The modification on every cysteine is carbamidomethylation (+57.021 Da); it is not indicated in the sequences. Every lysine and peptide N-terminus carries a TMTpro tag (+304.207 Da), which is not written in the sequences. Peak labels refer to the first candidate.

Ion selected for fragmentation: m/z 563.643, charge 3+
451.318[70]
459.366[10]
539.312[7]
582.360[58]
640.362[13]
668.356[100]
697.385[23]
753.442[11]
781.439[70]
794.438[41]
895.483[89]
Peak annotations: 451.318 is y1 +K, 582.360 is y2 +M, 697.385 is y3 +D, 794.438 is y4 +P, 539.312 is b2 +FS, 668.356 is b3 +E, 781.439 is b4 +I, 895.483 is b5 +N, 640.362 is a3, 753.442 is a4
Possible peptides:
1. FSEINPDMK: 0.99
Chemical formula: C63[13C]14H123N13[15N]4O22S
Explained intensity: 98%
Bonds covered: 7 of 8
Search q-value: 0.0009
Taxon: Homo sapiens

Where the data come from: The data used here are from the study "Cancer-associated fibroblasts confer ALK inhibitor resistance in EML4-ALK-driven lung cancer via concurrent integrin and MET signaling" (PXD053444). The sample comes from Homo sapiens. Recorded for this sample: run type: fraction series; extract: whole proteome (no phospho-enrichment); tmt channels: vehicle (DMSO) or ALK inhibitor (AL1), monoculture or coculture with fibroblasts, 4 replicates each; fraction: 15. Digestion of the proteins employed trypsin. What were the spectra measured on? Q Exactive.